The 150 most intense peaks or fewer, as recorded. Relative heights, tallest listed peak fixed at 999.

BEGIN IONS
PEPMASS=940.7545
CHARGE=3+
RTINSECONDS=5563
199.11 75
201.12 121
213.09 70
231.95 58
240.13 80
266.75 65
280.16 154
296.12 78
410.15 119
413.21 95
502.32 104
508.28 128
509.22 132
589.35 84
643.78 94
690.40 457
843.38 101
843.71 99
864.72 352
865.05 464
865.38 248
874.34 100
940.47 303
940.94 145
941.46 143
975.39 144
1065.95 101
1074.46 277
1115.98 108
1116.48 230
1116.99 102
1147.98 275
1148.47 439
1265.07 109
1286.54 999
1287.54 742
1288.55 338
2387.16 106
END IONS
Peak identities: 199.11: internal PT; 201.12: a(2); 213.09: internal DP; 410.15: y(4); 508.28: b(5)-H2O; 509.22: y(5); 643.78: y(12)(2+); 864.72: y(23)(3+); 865.05: y(23)(3+) isotope; 865.38: y(23)(3+) 2nd isotope; 874.34: y(8); 975.39: y(9); 1074.46: y(10); 1115.98: y(20)-CH4SO(2+); 1116.48: y(20)-CH4SO(2+) isotope; 1116.99: y(20)-CH4SO(2+) 2nd isotope; 1147.98: y(20)(2+); 1286.54: y(12); 1287.54: y(12) isotope; 1288.55: y(12) 2nd isotope
Likeliest peptide: IDPTVTM[Oxidation]M[Oxidation]QVEEKPDVTYSDVGGC[Methylthio]K - highly likely, 90%
Elemental formula: C117H190N28O44S4; Monoisotopic mass: 2819.2374 Da; Precursor mass error: +1.5 ppm; Intensity explained: 65%; Bonds covered: 8 of 24; Source protein: 26S proteasome regulatory subunit 7 (PSMC2, P35998); Position in protein: 157-181; Species: Homo sapiens; Precursor neutral mass: 2819.242 Da; Residues the ladder does not order: I1-D2, P3-V5, T6-K13, P14-D15, Y18-D20, G22-K25

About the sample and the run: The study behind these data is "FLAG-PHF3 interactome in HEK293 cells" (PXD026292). The specimen is from Homo sapiens. Experimental condition: strain: HEK293T; material: cells (anti-FLAG immunoprecipitate); time: 48 h after transfection; extract: glycine eluate, trypsin digest. The peptides come from proteins digested with trypsin. The spectra come from Q Exactive, and fragmentation was by HCD.